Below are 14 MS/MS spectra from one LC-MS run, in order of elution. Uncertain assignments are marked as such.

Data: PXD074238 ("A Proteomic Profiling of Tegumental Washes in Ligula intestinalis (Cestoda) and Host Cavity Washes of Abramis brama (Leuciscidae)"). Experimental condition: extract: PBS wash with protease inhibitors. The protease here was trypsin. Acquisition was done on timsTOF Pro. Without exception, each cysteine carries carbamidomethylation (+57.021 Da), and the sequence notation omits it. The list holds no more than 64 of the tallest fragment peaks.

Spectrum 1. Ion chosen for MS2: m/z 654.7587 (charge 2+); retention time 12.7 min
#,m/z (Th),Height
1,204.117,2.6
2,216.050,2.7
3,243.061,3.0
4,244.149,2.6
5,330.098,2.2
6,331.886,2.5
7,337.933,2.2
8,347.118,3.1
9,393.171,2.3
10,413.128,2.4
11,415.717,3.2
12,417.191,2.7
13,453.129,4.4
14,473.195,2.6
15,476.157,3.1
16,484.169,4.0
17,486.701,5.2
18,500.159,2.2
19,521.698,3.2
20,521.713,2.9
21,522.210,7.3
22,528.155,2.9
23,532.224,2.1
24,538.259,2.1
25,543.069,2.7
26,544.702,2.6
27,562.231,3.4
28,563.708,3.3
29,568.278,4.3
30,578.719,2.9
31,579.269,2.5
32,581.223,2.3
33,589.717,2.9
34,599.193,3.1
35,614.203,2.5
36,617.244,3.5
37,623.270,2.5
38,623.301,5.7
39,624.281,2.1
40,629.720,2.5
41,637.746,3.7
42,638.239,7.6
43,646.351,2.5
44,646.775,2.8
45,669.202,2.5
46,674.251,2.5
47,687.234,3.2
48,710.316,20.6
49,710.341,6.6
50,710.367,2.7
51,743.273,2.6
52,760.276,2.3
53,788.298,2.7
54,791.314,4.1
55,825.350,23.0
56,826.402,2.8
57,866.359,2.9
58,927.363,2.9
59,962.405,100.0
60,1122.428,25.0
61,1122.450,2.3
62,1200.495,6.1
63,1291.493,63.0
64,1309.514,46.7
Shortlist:
  WCHDSGNNYR (confidence 0.99)
Elemental formula: C54H73N19O18S
Mass error: -5.6 ppm
Share of listed intensity explained: 40%
Cleavages seen: 5 of 9
Order not shown by the fragments: G6-R10
Interpreted peaks: 347.118 b2, 473.195 y8-NH3++, 484.169 b3, 599.193 b4, 623.301 y5, 710.316 y6, 825.350 y7, 962.405 y8, 1122.428 y9

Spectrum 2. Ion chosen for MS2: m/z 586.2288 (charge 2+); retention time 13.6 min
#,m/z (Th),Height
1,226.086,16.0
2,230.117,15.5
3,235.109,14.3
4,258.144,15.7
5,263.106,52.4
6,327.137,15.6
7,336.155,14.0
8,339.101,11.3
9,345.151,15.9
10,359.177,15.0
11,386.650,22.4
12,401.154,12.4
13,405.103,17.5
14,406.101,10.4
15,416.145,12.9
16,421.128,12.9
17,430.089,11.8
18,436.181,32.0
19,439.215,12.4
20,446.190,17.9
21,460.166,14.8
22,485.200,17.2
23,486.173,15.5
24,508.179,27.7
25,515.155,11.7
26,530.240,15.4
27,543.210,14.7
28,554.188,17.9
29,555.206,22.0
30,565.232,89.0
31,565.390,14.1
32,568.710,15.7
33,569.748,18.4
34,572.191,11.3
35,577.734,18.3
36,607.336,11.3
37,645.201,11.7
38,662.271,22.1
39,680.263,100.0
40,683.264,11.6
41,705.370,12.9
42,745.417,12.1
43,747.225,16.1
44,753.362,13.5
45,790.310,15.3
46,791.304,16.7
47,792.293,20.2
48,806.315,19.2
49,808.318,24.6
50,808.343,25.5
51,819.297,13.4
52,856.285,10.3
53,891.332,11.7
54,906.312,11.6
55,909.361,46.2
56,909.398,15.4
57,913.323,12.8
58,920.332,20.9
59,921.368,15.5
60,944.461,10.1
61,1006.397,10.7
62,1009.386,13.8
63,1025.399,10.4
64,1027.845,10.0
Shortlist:
  FDTQDECEK (confidence 0.99)
Elemental formula: C47H70N12O21S
Mass error: -5.9 ppm
Share of listed intensity explained: 37%
Cleavages seen: 5 of 8
Order not shown by the fragments: F1-D2, C7-K9
Interpreted peaks: 235.109 a2, 258.144 y2-H2O, 263.106 b2, 336.155 a3, 436.181 y3, 446.190 y7-H2O++, 565.232 y4, 680.263 y5, 790.310 y6-H2O, 791.304 y6-NH3, 808.318 y6, 909.361 y7, 1006.397 y8-H2O

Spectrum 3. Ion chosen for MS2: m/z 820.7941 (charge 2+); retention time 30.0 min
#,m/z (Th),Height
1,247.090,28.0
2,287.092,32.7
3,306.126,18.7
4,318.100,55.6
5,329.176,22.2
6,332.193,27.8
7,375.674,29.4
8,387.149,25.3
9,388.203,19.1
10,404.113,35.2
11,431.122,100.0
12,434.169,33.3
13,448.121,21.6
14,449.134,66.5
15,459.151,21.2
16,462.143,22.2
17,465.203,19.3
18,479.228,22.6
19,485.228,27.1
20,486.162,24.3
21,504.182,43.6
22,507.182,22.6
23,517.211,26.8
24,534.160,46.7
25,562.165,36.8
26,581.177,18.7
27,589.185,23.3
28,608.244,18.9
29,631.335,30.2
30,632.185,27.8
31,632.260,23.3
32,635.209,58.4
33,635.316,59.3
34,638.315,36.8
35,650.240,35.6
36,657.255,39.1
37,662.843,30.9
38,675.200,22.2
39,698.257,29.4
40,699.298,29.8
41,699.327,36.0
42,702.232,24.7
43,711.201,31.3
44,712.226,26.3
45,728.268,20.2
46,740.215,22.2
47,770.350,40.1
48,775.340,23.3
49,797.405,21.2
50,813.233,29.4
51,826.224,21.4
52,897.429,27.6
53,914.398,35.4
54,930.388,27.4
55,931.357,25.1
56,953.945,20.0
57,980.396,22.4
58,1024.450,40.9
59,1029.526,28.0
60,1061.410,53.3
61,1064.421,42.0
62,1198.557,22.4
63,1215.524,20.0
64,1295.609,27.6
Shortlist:
  MDDSMMCAGYM[+15.9949]QGK (confidence 0.99)
Elemental formula: C63H101N17O24S5
Mass error: -4.4 ppm
Share of listed intensity explained: 25%
Cleavages seen: 7 of 13
Order not shown by the fragments: M1-S4, G9-Y10, Q12-K14
Interpreted peaks: 332.193 y3, 431.122 b4-H2O, 449.134 b4, 479.228 y4, 562.165 b5-H2O, 635.316 y6-CH4SO, 699.327 y6, 711.201 b6, 770.350 y7, 930.388 y8, 1061.410 y9

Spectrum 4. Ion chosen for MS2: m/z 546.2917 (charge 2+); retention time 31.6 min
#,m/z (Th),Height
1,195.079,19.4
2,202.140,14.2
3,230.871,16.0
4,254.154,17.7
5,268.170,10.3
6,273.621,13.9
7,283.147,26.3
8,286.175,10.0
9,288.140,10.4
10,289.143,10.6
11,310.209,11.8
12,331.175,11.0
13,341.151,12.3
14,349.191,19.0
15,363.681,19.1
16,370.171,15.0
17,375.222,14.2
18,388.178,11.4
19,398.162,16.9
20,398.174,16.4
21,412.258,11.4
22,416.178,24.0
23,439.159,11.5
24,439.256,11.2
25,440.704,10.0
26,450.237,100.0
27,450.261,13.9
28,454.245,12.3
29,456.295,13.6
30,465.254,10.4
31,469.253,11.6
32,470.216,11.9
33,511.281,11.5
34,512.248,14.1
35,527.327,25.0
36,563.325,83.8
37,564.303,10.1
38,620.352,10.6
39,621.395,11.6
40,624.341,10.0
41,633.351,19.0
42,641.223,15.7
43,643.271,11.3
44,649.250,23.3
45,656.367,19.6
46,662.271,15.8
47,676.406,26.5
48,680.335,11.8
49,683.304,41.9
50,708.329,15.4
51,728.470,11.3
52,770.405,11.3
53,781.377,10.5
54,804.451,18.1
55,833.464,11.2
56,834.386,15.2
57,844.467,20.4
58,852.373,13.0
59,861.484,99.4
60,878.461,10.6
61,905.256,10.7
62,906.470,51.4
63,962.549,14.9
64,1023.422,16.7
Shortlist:
  ETGQIITAMK (confidence 0.99)
Elemental formula: C46H82N12O16S
Mass error: -0.4 ppm
Share of listed intensity explained: 37%
Cleavages seen: 7 of 9
Order not shown by the fragments: A8-K10
Interpreted peaks: 286.175 internal-ITA, 349.191 y3, 398.162 b4-H2O, 412.258 internal-GQII, 416.178 b4, 450.237 y4, 563.325 y5, 624.341 b6-H2O, 676.406 y6, 804.451 y7, 844.467 y8-NH3, 861.484 y8, 962.549 y9

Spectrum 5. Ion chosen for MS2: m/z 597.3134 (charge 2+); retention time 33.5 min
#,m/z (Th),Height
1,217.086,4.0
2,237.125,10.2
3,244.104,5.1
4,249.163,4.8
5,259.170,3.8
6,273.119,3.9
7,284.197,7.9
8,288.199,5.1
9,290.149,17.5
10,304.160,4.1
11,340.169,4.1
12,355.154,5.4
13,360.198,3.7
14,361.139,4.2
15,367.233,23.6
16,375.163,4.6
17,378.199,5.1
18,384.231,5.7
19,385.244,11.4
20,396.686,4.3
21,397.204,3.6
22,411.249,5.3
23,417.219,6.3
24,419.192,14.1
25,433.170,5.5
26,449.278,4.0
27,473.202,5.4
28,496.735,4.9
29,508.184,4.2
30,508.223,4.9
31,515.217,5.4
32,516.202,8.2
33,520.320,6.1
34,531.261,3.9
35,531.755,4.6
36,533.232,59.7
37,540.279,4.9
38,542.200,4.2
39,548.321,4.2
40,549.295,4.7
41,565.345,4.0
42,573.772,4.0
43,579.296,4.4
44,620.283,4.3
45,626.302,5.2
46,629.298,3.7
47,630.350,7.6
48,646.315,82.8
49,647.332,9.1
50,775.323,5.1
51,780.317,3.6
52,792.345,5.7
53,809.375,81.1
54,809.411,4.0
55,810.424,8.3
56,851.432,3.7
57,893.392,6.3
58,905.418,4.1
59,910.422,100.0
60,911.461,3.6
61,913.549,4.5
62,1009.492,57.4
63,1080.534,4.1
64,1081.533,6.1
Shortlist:
  LAVTYINEDR (confidence 0.99)
Elemental formula: C52H84N14O18
Mass error: +2.9 ppm
Share of listed intensity explained: 69%
Cleavages seen: 8 of 9
Order not shown by the fragments: D9-R10
Interpreted peaks: 273.119 y2-NH3, 284.197 b3, 290.149 y2, 367.233 b4-H2O, 385.244 b4, 396.686 y6-NH3++, 419.192 y3, 496.735 y8-NH3++, 515.217 y4-H2O, 516.202 y4-NH3, 533.232 y4, 629.298 y5-NH3, 646.315 y5, 792.345 y6-NH3, 809.375 y6, 893.392 y7-NH3, 910.422 y7, 1009.492 y8, 1080.534 y9

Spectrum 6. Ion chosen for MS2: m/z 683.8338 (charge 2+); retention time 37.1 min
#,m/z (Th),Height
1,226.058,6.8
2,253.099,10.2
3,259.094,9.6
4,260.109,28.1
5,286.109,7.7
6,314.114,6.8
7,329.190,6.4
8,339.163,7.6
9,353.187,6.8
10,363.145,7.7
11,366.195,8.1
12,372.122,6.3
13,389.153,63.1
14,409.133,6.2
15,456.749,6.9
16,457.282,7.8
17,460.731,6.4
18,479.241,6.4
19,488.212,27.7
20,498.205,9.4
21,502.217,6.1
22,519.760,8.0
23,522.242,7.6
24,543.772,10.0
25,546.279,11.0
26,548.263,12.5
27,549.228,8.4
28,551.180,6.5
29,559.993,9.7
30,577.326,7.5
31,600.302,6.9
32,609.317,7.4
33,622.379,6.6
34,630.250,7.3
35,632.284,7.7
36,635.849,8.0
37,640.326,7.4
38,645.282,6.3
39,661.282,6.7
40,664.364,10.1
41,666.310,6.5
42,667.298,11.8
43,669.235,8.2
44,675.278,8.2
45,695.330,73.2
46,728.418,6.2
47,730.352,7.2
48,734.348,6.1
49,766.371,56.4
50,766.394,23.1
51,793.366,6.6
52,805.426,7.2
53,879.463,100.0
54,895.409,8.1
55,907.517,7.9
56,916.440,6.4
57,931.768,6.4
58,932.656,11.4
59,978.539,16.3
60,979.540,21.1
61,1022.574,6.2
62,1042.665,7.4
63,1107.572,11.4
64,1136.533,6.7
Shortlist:
  MQEVLAGQDFTK (confidence 0.90)
Elemental formula: C59H95N15O20S
Mass error: -5.0 ppm
Share of listed intensity explained: 47%
Cleavages seen: 5 of 11
Order not shown by the fragments: M1-Q2, G7-K12
Interpreted peaks: 260.109 b2, 339.163 y6-H2O++, 372.122 b3-NH3, 389.153 b3, 488.212 b4, 609.317 y11-H2O++, 695.330 y6, 766.371 y7, 879.463 y8, 978.539 y9, 1107.572 y10

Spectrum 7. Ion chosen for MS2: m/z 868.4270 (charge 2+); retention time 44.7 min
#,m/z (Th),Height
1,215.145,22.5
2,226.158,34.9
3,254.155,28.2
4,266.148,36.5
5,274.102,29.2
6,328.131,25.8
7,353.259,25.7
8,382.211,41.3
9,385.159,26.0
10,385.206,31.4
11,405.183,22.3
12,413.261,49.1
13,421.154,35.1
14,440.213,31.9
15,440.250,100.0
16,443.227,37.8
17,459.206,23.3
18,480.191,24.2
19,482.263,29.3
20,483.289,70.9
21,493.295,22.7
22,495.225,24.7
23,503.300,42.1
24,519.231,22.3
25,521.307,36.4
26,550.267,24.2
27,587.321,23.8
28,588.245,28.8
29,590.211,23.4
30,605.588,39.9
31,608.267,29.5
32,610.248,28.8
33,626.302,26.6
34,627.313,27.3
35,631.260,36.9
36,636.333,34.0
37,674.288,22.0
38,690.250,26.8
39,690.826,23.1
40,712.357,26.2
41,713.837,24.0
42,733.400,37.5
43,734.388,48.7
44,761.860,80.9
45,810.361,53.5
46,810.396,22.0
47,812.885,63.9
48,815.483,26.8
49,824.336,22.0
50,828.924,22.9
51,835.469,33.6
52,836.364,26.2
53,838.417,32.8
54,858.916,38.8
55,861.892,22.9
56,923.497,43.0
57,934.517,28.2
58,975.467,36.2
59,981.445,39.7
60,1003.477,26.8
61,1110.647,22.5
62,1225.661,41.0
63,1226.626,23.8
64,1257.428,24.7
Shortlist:
  LTGSCFHSLPDQVFK (confidence 0.90)
Elemental formula: C78H118N20O23S
Mass error: -0.3 ppm
Share of listed intensity explained: 12%
Cleavages seen: 4 of 14
Order not shown by the fragments: L1-C5, F6-L9, Q12-K15
Interpreted peaks: 254.155 b3-H2O, 503.300 y4-H2O, 519.231 b5, 521.307 y4, 608.267 b11++, 636.333 y5, 733.400 y6, 1003.477 b9

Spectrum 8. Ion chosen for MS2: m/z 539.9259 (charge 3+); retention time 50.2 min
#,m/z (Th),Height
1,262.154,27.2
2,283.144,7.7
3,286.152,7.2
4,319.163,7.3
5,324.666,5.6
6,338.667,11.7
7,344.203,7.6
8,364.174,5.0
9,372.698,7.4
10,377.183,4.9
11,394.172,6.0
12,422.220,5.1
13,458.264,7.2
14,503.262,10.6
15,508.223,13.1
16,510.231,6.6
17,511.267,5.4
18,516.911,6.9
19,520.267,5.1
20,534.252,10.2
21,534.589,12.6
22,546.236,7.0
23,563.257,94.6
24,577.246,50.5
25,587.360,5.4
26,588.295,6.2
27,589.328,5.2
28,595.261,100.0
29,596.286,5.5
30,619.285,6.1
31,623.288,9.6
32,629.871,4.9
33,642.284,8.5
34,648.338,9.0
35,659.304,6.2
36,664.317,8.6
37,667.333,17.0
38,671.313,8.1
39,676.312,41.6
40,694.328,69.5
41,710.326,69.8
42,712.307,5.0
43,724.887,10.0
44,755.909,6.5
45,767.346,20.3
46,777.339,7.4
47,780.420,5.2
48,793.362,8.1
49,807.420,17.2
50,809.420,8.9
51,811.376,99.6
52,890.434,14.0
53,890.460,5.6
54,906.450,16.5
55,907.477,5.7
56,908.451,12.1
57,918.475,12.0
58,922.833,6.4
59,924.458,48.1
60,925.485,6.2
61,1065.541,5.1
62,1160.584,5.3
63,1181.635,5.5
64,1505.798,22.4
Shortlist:
  GHGAGGASVLTFWDSR (confidence 0.99)
Elemental formula: C71H104N22O22
Mass error: -8.4 ppm
Share of listed intensity explained: 68%
Cleavages seen: 8 of 15
Order not shown by the fragments: G1-A7, S15-R16
Interpreted peaks: 262.154 y2, 338.667 b9-H2O++, 377.183 y3, 503.262 y8-H2O++, 508.223 b7, 534.252 precursor-NH3+++, 534.589 precursor-NH3+++ isotope, 546.236 y4-NH3, 563.257 y4, 577.246 b8-H2O, 595.261 b8, 676.312 b9-H2O, 694.328 b9, 710.326 y5, 793.362 y6-H2O, 807.420 b10, 811.376 y6, 890.460 b11-H2O, 906.450 y7-H2O, 908.451 b11, 924.458 y7

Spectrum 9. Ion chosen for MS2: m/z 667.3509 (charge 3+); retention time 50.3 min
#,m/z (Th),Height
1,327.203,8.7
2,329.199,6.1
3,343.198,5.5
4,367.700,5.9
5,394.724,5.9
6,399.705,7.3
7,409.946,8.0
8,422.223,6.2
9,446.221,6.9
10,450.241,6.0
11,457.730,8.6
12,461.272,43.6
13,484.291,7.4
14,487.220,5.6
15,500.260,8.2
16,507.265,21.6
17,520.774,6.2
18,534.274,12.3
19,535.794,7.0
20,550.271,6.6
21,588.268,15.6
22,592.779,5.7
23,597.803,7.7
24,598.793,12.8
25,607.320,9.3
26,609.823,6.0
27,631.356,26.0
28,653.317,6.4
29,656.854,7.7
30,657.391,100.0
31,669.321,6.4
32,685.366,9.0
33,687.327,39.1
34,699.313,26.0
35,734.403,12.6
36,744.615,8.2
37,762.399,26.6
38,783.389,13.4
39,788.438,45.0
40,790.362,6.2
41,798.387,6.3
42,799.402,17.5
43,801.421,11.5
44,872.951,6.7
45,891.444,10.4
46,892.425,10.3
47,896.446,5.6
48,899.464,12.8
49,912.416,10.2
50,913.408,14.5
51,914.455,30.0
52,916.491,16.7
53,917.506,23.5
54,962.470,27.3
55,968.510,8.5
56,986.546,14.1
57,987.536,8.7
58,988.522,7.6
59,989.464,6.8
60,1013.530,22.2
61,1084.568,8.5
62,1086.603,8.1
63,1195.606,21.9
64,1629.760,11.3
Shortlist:
  GKGDETVLNVAQMPVLSNK (confidence 0.99)
Elemental formula: C85H146N24O29S
Mass error: -5.0 ppm
Share of listed intensity explained: 53%
Cleavages seen: 9 of 18
Order not shown by the fragments: G1-E5, L8-N9, P14-V15, L16-K19
Interpreted peaks: 327.203 internal-VLN, 329.199 y6++, 394.724 y7++, 450.241 y8-NH3++, 457.730 b9++, 461.272 y4, 487.220 b5, 507.265 b10++, 534.274 b11-NH3++, 588.268 b6, 597.803 b12-H2O++, 657.391 y6, 669.321 b7-H2O, 687.327 b7, 783.389 b8-NH3, 788.438 y7, 896.446 b9-H2O, 899.464 y8-NH3, 914.455 b9, 916.491 y8, 987.536 y9, 1013.530 b10, 1084.568 b11, 1086.603 y10, 1195.606 b12-NH3

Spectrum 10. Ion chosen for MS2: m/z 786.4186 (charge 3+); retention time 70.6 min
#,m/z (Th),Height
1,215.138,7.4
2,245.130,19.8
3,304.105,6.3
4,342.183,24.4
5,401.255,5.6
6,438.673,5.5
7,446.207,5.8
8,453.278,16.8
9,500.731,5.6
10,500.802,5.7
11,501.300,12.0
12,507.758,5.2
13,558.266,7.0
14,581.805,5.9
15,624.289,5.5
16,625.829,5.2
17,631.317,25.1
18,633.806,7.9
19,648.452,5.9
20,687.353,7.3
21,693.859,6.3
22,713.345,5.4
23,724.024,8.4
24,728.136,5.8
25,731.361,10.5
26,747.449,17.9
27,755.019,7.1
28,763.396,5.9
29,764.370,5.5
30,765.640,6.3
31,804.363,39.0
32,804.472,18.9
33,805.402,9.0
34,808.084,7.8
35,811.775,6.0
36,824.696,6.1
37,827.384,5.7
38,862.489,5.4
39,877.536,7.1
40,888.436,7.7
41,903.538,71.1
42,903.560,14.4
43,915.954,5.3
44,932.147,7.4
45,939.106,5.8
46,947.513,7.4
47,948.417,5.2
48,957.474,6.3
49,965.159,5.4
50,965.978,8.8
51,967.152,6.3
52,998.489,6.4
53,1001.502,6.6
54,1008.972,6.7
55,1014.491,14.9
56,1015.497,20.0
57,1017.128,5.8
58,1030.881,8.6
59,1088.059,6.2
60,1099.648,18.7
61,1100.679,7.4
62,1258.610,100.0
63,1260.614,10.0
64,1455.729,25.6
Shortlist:
  AVVHGVLAGVPVPFPIPIDDGCK (confidence 0.90)
Elemental formula: C109H173N27O29S
Mass error: -11.6 ppm
Share of listed intensity explained: 42%
Cleavages seen: 8 of 22
Order not shown by the fragments: A1-G5, V6-A8, P13-F14, P15-I16, P17-K23
Interpreted peaks: 342.183 internal-PFP, 500.802 b11++, 507.758 y9++, 747.449 b8, 804.363 y7, 804.472 b9, 903.538 b10, 947.513 y18++, 1014.491 y9, 1099.648 b12, 1258.610 y11

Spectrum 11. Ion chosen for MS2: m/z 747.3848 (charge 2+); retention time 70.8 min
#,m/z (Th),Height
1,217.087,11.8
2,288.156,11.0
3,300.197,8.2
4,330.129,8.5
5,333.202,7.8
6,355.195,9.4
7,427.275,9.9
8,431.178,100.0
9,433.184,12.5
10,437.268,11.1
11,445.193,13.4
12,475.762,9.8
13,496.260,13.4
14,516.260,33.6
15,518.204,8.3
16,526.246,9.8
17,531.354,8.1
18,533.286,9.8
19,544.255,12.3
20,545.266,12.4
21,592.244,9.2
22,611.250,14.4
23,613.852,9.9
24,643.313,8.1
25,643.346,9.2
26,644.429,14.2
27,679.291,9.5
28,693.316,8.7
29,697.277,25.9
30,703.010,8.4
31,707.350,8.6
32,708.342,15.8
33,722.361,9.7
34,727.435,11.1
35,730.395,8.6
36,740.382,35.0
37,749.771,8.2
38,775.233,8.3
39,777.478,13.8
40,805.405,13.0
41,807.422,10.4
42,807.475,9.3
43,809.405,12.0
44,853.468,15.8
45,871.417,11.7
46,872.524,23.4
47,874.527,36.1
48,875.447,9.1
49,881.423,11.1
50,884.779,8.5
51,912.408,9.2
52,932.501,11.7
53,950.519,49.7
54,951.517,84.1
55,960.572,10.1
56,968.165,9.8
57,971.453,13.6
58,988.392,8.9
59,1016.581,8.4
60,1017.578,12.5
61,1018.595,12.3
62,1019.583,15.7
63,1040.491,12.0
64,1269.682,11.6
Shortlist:
  TDVDIPLPFYWK (confidence 0.99)
Elemental formula: C74H104N14O19
Mass error: -3.5 ppm
Share of listed intensity explained: 28%
Cleavages seen: 6 of 11
Order not shown by the fragments: T1-D4, Y10-K12
Interpreted peaks: 288.156 a3, 330.129 internal-DVD, 431.178 b4, 475.762 y7++, 496.260 y3, 526.246 b5-H2O, 544.255 b5, 643.313 y4, 740.382 y5, 853.468 y6, 950.519 y7

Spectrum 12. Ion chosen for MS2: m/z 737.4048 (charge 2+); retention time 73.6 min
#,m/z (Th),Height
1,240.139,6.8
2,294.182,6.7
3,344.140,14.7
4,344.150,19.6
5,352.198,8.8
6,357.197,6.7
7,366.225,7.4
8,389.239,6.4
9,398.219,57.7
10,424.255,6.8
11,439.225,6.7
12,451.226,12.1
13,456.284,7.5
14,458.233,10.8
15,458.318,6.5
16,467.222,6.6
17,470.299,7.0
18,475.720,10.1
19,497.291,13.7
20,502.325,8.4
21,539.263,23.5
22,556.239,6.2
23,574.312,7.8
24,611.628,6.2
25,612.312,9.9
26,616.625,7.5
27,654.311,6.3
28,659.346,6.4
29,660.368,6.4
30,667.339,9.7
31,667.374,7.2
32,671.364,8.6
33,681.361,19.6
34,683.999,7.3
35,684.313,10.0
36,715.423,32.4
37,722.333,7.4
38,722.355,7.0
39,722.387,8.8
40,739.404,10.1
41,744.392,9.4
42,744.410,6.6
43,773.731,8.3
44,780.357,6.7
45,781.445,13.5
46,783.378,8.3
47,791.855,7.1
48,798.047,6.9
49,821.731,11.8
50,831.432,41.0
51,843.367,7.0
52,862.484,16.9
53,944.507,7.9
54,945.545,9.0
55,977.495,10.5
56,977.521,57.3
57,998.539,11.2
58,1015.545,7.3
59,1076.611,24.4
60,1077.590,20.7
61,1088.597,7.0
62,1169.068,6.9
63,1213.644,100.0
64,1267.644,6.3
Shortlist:
  LFHVDFAWILGR (confidence 0.90)
Elemental formula: C73H104N18O15
Mass error: +1.5 ppm
Share of listed intensity explained: 34%
Cleavages seen: 5 of 11
Order not shown by the fragments: L1-F2, A7-R12
Interpreted peaks: 398.219 b3, 497.291 b4, 612.312 b5, 715.423 y6, 862.484 y7, 977.521 y8, 1213.644 y10

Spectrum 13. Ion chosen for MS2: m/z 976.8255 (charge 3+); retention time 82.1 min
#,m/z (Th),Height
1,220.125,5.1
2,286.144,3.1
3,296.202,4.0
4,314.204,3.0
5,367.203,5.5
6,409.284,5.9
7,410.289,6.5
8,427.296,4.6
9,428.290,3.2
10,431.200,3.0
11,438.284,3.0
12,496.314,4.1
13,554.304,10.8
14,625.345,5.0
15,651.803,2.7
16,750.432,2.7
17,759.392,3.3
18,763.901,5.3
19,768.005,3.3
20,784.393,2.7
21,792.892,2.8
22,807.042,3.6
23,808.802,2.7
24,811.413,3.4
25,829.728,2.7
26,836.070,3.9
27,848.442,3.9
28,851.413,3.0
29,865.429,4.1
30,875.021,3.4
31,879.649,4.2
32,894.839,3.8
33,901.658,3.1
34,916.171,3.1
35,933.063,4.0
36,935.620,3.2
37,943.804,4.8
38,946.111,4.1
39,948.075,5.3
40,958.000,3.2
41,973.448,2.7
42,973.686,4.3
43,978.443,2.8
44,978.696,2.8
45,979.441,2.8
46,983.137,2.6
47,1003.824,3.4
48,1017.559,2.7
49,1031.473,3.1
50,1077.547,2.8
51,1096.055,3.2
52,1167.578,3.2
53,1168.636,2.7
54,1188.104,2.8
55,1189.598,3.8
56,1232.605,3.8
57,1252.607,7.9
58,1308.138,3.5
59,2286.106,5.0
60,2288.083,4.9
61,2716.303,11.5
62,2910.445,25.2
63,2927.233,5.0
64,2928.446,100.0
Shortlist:
  VLTLSEDSPYETLHSFISNAVAPYFK (confidence 0.60)
  anything else (confidence 0.40)
Interpreted peaks: 296.202 b3-H2O, 314.204 b3, 409.284 b4-H2O, 427.296 b4, 496.314 b5-H2O, 554.304 y4, 625.345 y5, 784.393 b14-H2O++, 943.804 y25+++, 958.000 b17-H2O++, 1077.547 y19-NH3++, 1188.104 b22++, 1308.138 y23++, 2286.106 y20, 2716.303 y24

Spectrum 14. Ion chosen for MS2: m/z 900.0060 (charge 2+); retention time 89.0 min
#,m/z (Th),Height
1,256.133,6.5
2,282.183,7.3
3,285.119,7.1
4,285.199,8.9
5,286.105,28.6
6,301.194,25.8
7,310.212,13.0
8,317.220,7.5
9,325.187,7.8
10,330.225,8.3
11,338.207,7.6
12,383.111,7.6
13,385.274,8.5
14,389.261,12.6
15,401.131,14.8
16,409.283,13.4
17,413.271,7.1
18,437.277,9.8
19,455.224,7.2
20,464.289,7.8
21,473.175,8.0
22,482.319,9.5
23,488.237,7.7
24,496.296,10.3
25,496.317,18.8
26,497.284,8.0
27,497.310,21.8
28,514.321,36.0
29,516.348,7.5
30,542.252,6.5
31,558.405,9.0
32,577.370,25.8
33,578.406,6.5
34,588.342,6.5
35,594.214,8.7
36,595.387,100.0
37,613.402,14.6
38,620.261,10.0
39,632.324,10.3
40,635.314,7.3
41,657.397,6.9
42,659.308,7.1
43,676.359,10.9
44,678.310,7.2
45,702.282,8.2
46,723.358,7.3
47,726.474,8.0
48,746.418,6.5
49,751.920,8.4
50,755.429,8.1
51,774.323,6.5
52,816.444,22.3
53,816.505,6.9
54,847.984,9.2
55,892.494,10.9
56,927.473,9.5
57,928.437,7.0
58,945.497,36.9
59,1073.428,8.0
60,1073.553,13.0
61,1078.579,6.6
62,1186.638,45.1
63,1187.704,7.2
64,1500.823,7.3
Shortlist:
  SVILTVLQEALDEAGLK (confidence 0.99)
Elemental formula: C80H139N19O27
Mass error: -6.3 ppm
Share of listed intensity explained: 42%
Cleavages seen: 8 of 16
Order not shown by the fragments: S1-L4, A10-L11, D12-A14, G15-K17
Interpreted peaks: 282.183 b3-H2O, 317.220 y3, 413.271 b4, 496.317 b5-H2O, 514.321 b5, 595.387 b6-H2O, 613.402 b6, 632.324 y6, 726.474 b7, 816.444 y8, 847.984 y16-NH3++, 927.473 y9-H2O, 945.497 y9, 1073.553 y10, 1186.638 y11